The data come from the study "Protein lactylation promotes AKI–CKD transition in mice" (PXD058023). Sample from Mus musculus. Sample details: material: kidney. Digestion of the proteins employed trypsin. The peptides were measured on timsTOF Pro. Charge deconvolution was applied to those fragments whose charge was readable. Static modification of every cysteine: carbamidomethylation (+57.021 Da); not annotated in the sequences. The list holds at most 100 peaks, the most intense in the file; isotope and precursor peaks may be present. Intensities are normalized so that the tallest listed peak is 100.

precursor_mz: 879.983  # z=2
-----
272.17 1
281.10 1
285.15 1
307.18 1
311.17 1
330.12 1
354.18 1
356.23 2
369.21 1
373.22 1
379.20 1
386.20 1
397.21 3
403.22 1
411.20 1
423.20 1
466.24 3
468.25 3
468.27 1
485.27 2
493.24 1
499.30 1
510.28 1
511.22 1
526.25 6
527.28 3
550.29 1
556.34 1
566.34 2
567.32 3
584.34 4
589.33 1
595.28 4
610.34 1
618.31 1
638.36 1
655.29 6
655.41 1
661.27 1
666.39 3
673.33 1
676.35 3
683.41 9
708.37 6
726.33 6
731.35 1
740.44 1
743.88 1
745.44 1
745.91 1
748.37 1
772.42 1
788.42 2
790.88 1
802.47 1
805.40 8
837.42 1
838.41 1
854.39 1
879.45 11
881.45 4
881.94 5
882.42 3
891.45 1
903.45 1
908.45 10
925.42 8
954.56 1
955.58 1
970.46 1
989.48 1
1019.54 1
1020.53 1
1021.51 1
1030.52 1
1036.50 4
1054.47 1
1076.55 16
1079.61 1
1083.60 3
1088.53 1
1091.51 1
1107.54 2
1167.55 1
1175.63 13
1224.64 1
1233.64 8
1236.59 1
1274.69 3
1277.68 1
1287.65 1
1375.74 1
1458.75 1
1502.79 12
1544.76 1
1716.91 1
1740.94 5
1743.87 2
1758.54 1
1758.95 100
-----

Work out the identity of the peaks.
[(1758.95, "parent"), (1076.55, "y(9)"), (1175.63, "y(10)"), (683.41, "b(7)"), (805.40, "y(7)"), (584.34, "b(6)"), (567.32, "b(6)-NH3"), (666.39, "b(7)-NH3"), (1083.60, "b(10)"), (468.25, "b(5)-NH3"), (1274.69, "y(11)"), (676.35, "y(6)"), (485.27, "b(5)"), (566.34, "b(6)-H2O"), (589.33, "y(5)"), (285.15, "int GNL"), (954.56, "b(9)"), (1019.54, "y(8)"), (1375.74, "y(12)"), (510.28, "y(8)++"), (740.44, "b(8)"), (655.41, "a(7)"), (386.20, "int GNLT")]

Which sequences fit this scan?
VGNLTVVGK(+86.04)ESDSVLR
ID confidence: strong